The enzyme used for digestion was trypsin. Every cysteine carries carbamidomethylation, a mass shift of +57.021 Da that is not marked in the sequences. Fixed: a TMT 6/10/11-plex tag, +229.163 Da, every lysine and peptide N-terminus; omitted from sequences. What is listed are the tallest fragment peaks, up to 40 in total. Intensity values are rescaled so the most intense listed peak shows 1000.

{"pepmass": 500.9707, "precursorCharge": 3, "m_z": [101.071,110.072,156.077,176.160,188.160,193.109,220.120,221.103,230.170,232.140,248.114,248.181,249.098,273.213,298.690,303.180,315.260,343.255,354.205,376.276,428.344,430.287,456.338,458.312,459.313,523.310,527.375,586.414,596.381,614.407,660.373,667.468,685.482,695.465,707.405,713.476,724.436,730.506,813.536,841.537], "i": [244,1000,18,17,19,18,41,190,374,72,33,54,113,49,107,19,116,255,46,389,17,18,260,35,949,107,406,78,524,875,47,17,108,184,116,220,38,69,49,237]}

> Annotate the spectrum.
376.276,y1 +K
523.310,y2 +M[Oxidation]
660.373,y3 +H
343.255,b1 +I
456.338,b2 +L
527.375,b3 +A
614.407,b4 +S
713.476,b5 +V
841.537,b6 +Q
459.313,y2-CH4SO
695.465,b5-H2O
315.260,a1
428.344,a2
586.414,a4
685.482,a5
813.536,a6
101.071,Q immonium
110.072,H immonium
230.170,intact tag

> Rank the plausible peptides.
{"ILASVQHM[Oxidation]K": "99%"}

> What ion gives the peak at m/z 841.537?
The annotation at m/z 841.537 is b6, which stands for the first 6 residues (ILASVQ), charge 1+.

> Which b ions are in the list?
b1, b2, b3, b4, b5 and b6.

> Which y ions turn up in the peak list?
y1, y2 and y3.

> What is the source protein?
Ephrin type-B receptor 4 (EPHB4, P54760), residues 961 to 969.